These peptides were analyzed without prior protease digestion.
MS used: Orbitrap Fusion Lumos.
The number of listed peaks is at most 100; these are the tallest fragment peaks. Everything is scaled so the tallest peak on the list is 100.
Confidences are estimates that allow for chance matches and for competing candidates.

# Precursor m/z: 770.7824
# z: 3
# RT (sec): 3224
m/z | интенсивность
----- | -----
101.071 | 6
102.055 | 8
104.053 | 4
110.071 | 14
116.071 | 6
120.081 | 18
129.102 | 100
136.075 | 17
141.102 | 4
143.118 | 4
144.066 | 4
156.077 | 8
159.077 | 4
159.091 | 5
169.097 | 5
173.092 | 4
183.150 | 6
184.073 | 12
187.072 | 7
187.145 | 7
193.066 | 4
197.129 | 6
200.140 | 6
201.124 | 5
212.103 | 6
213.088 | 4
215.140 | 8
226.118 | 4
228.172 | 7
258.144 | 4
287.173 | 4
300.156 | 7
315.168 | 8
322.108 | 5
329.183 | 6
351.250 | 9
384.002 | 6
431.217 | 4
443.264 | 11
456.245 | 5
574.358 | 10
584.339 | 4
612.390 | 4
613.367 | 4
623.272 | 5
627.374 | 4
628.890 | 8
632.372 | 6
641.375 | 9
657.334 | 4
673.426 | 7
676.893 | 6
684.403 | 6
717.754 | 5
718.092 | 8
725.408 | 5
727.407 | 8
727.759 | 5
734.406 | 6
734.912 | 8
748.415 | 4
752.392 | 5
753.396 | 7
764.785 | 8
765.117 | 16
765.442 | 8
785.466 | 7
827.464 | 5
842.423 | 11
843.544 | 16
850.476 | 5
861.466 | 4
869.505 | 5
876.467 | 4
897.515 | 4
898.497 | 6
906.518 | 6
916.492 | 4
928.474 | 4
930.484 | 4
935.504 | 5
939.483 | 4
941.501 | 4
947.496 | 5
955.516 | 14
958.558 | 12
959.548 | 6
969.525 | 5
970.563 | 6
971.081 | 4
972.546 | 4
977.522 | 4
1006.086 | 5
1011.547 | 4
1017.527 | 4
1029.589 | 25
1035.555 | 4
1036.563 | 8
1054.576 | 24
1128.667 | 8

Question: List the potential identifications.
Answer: EGLAKIDDLVKVADGLVKTGGVL [99%]

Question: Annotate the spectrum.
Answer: 102.055 = a1, 159.077 = a2, 187.072 = b2, 287.173 = int. KTG, 300.156 = b3, 315.168 = int. TGGV, 574.358 = y6, 628.890 = y13++, 632.372 = b12-H2O++, 641.375 = b12++, 673.426 = y7, 676.893 = b13++, 725.408 = b14-H2O++, 727.407 = b7, 734.406 = b14++, 734.912 = b14++ isotope, 764.785 = parent-H2O+++, 765.117 = parent-NH3+++, 842.423 = b8, 843.544 = y9, 897.515 = y18-H2O++, 906.518 = y18++, 955.516 = b9, 958.558 = y10, 970.563 = y19++, 1006.086 = y20++, 1029.589 = y11, 1036.563 = b10-H2O, 1054.576 = b10, 1128.667 = y12

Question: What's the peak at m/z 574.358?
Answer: That's y6 at m/z 574.358, in other words the last 6 residues (KTGGVL), charge 1+.